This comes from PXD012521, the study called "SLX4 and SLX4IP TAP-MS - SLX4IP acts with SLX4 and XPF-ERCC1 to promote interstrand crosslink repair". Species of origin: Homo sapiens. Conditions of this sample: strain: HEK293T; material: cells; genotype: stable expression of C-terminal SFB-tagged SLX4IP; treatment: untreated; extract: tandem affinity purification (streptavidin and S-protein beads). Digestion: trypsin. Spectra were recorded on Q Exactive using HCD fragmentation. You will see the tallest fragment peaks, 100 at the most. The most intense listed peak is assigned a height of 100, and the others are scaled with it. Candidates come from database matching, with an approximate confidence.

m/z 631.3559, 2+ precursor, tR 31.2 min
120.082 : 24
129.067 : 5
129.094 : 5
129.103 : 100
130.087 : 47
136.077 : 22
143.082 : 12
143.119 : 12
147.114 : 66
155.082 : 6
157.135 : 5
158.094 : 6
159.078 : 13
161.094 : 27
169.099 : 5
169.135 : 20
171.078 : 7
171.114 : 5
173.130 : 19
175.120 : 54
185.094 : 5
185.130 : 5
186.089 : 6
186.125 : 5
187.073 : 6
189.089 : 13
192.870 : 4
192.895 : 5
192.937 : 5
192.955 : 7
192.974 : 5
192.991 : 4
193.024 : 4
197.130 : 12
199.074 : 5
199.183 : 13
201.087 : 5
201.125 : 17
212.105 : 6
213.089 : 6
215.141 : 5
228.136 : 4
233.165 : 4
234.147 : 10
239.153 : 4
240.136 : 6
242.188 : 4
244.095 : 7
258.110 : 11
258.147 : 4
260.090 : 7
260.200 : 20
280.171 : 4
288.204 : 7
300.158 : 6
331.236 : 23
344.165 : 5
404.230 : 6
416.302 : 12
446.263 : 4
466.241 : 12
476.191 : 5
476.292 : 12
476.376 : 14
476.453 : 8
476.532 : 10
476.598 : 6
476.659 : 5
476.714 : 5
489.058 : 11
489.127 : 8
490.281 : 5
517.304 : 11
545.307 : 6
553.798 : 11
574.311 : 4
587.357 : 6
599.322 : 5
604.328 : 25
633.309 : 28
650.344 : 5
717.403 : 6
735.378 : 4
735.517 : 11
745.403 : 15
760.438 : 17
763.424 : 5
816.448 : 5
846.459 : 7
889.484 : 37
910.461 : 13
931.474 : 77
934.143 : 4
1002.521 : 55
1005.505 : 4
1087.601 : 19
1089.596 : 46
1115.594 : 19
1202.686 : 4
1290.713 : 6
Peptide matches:
#1 VRM(diox)NVLADALK | 85%
#2 none of these | 15%
Mods: dioxidation on M3
Molecular formula: C53H96N16O17S
Mass error: +8.9 ppm
Bonds covered: 5 of 10
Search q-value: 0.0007
Organism: Homo sapiens
Observed mass: 1260.697 Da
Assignments:
m/z 147.114: y1
m/z 260.200: y2
m/z 331.236: y3
m/z 446.263: y4
m/z 517.304: y5
m/z 745.403: b6
m/z 816.448: b7
m/z 931.474: b8
m/z 466.241: b8++
m/z 1002.521: b9
m/z 1115.594: b10
m/z 129.103: y1-H2O
m/z 130.087: y1-NH3
m/z 242.188: y2-H2O
m/z 239.153: b2-NH3
m/z 1087.601: a10
m/z 258.110: internal ADA
m/z 300.158: internal LAD